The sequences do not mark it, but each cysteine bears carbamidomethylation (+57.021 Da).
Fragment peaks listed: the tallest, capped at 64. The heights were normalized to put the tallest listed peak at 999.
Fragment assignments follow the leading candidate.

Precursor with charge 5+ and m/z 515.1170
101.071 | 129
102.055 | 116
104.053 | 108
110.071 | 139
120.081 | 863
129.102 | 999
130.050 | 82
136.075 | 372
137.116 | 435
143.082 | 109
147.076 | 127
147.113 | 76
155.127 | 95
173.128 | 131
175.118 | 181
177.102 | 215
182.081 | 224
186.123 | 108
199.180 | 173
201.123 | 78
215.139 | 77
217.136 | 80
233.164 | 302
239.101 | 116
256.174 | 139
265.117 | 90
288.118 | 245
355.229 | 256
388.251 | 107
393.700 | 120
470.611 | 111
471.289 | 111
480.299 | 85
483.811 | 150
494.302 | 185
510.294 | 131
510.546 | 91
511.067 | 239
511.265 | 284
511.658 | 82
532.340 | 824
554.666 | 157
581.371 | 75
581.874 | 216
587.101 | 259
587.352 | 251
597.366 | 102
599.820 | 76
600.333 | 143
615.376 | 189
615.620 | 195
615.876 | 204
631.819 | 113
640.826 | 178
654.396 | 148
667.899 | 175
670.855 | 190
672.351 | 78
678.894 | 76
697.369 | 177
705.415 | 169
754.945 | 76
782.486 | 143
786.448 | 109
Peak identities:
y9++: 532.34
y9+++: 355.23
y10++: 581.87
y1: 175.12
y12++: 667.90
a2: 199.18
b14++: 705.42
y16+++: 554.67
y8++: 483.81
b6: 654.40
b7: 782.49
imm E: 102.06
b14+++: 470.61
y10+++: 388.25
y17+++: 597.37
b15++: 754.95
y5: 581.37
Ranked matches:
- LLARAEKKAAGKGDVPTKRPPVLR: 0.90
Modifications: none; Calculated mass: 2570.5497 Da; Error: -0.4 ppm; Intensity explained: 26%; Bonds covered: 9 of 23; Protein match: Large ribosomal subunit protein eL8 (RPL7A, P62424)

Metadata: The sample was sourced from Homo sapiens. Proteins were proteolysed with trypsin. These are HCD spectra.